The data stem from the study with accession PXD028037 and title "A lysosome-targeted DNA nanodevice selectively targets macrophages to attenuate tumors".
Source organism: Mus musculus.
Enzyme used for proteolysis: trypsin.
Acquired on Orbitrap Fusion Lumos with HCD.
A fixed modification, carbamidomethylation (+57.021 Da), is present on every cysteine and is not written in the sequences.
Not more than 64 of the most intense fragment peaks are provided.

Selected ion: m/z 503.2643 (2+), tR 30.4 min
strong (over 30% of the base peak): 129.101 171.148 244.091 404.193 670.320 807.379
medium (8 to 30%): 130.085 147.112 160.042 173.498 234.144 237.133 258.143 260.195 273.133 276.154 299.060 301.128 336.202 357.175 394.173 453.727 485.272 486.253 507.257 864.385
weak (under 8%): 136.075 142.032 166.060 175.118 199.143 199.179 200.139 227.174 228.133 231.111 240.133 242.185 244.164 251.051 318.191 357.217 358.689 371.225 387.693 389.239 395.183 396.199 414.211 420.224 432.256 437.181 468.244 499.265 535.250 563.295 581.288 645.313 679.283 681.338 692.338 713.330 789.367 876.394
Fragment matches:
147.112  y1 +K
234.144  y2 +S
394.173  y3 +C
507.257  y4 +L
670.320  y5 +Y
807.379  y6 +H
404.193  y6++
453.727  y7++ +V
199.143  b2 +VV
336.202  b3 +H
499.265  b4 +Y
129.101  y1-H2O
130.085  y1-NH3
789.367  y6-H2O
318.191  b3-H2O
171.148  a2
237.133  int(VH)
273.133  int(HY-CO)
301.128  int(HY)
414.211  int(HYL)
437.181  int(YLC)
136.075  imm(Y)
Proposed sequence: VVHYLCSK
Est. probability: 0.99
Modified residues: only the fixed ones
Elemental formula: C45H72N12O12S
Share of listed intensity explained: 57%
Backbone bonds with an ion: 7 of 7
Protein match: Lysosomal phospholipase A and acyltransferase (Pla2g15, Q8VEB4)
Position in protein: 60-67
Order taken from the database: none
Probable co-eluting peptide: AAGDEMGTVR (2+), giving y1 175.118, y4 432.256, y5 563.295, y6 692.338, y8 864.385